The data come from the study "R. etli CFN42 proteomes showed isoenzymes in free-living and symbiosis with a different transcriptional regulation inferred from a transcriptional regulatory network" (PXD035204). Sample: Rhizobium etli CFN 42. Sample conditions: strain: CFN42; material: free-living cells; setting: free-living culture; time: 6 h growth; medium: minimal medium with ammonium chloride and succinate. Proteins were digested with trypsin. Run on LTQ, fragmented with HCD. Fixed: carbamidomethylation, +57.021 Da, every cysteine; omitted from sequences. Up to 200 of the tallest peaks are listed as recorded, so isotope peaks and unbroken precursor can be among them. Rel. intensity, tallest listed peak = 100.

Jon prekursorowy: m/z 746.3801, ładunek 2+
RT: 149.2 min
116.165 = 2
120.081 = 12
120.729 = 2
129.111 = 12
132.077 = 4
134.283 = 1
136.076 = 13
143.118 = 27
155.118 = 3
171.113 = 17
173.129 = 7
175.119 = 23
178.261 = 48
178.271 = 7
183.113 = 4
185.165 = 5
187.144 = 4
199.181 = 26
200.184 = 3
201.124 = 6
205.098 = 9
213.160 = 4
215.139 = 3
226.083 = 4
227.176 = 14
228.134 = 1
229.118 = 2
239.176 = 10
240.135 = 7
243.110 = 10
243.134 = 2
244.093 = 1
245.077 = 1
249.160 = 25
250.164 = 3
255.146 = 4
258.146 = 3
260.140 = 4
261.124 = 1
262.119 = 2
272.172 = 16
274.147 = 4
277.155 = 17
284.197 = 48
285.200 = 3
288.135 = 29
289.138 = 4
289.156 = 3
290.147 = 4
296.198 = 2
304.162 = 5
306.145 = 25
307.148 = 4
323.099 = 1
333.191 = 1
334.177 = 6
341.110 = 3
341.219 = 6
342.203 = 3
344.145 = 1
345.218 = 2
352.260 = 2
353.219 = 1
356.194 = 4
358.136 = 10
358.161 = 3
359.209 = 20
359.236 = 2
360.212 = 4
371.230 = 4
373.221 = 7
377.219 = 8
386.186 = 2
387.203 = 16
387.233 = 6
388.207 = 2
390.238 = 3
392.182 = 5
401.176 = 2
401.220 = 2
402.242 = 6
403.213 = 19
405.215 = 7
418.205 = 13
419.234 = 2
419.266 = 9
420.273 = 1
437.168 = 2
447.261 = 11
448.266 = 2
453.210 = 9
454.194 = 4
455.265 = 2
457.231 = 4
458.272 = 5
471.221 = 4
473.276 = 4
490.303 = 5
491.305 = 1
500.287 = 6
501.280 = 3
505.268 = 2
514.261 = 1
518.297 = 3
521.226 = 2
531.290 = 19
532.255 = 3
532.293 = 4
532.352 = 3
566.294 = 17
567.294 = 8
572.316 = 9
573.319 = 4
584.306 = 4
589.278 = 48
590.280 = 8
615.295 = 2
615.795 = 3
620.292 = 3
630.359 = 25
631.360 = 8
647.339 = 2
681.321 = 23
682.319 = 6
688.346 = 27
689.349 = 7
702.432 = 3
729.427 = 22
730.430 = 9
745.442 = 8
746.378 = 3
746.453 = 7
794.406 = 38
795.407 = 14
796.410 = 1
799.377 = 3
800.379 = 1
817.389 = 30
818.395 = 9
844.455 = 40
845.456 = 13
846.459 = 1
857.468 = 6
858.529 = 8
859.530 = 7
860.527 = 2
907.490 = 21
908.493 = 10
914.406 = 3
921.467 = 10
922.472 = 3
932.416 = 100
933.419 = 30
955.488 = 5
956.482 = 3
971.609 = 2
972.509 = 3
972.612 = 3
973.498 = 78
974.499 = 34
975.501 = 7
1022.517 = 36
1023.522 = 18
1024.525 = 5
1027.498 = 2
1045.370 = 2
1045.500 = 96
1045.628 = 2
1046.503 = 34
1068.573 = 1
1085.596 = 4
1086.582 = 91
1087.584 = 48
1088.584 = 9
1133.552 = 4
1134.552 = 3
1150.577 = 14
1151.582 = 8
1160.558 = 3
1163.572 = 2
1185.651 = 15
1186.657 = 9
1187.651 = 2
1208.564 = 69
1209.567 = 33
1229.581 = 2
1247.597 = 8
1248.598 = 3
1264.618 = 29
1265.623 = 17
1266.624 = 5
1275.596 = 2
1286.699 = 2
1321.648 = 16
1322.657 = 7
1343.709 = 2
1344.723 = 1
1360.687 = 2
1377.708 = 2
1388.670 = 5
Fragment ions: 175.119 [y1 +R]; 272.172 [y2 +P]; 403.213 [y3 +M]; 532.255 [y4 +E]; 589.278 [y5 +G]; 688.346 [y6 +V]; 817.389 [y7 +E]; 932.416 [y8 +D]; 1045.500 [y9 +L]; 1208.564 [y10 +Y]; 1321.648 [y11 +L]; 171.113 [b2 +GI]; 284.197 [b3 +L]; 447.261 [b4 +Y]; 255.146 [y2-NH3]; 386.186 [y3-NH3]; 799.377 [y7-H2O]; 914.406 [y8-H2O]; 1027.498 [y9-H2O]; 143.118 [a2]; 419.266 [a4]; 746.378 [precursor²⁺]; 344.145 [int(DEV)]; 358.161 [int(LDE)]; 390.238 [int(ILY)]; 392.182 [int(YLD)]; 457.231 [int(LDEV)]; 505.268 [int(LYLD)]; 521.226 [int(YLDE)]; 136.076 [imm. Y]; 285.200 [b3 M+1]; 420.273 [a4 M+1]; 448.266 [b4 M+1]; 590.280 [y5 M+1]; 689.349 [y6 M+1]; 800.379 [y7-H2O M+1]; 818.395 [y7 M+1]; 933.419 [y8 M+1]; 1046.503 [y9 M+1]; 1209.567 [y10 M+1]; 1322.657 [y11 M+1]
Hits:
1) GILYLDEVGEMPR | almost certain
Chemical formula: C66H106N16O21S
Backbone bonds with an ion: 11 of 12
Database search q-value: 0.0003
Taxon: Rhizobium etli
Likely co-fragmented peptide: FGTVLENVVLNER [z=2] - 205.098 [b2]; 304.162 [y2]; 306.145 [b3]; 405.215 [b4]; 418.205 [y3]; 518.297 [b5]; 531.290 [y4]; 630.359 [y5]; 647.339 [b6]; 729.427 [y6]; 972.509 [y8]; 1085.596 [y9]; 1186.657 [b11]